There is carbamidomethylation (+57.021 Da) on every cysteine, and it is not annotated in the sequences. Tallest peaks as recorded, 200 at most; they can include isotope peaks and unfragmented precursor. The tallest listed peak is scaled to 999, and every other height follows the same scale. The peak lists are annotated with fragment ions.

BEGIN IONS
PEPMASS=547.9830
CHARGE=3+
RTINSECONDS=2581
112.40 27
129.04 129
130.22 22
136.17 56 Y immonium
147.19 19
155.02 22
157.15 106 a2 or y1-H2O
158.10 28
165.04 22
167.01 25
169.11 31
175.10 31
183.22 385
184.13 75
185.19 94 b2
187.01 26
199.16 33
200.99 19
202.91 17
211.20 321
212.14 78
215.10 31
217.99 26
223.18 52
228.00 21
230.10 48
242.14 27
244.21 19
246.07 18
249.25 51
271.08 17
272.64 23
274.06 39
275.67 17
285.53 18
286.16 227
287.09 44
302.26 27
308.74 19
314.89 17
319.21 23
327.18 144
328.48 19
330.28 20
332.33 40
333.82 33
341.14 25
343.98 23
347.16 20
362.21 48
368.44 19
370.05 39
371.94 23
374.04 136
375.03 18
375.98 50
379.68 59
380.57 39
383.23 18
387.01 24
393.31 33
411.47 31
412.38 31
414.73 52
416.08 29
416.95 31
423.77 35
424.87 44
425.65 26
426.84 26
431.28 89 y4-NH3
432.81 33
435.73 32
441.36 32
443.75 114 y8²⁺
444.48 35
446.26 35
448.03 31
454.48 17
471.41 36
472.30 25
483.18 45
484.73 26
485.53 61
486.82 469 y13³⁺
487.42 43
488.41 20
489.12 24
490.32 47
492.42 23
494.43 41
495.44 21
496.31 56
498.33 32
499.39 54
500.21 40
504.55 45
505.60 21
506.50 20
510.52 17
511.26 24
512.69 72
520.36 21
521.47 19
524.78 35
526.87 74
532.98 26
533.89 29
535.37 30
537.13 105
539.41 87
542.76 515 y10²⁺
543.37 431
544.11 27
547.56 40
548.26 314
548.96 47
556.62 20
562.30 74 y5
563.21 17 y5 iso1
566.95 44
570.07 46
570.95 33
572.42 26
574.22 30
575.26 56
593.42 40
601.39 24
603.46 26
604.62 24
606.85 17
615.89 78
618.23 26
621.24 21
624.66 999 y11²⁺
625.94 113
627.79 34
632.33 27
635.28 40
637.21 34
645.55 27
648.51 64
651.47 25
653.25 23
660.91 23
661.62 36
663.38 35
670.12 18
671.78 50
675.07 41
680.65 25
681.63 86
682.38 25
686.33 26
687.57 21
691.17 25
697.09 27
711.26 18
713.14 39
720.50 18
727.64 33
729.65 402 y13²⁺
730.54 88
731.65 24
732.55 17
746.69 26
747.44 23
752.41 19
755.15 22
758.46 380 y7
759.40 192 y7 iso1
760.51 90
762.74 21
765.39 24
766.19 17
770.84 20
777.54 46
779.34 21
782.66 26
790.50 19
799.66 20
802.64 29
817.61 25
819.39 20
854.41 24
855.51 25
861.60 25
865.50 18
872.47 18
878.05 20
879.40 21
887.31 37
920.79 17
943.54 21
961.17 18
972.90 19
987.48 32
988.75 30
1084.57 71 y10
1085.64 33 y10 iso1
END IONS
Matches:
1) IAPLYPTKPVNVSSR, 0.99
PTMs: none; Calculated mass: 1640.9250 Da; Mass error: +1.3 ppm; Cleavages seen: 6 of 14; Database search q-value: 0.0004; Precursor neutral mass: 1640.927 Da

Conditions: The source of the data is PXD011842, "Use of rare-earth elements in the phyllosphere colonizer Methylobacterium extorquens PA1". This sample is of Methylorubrum extorquens PA1 origin. Sample details: strain: PA1; material: bacterial cells; setting: in planta (Arabidopsis thaliana phyllosphere). Protease for the digest: trypsin. The spectra come from Orbitrap Fusion, and fragmentation was by HCD. Expect fragment mass errors of up to 0.5 m/z.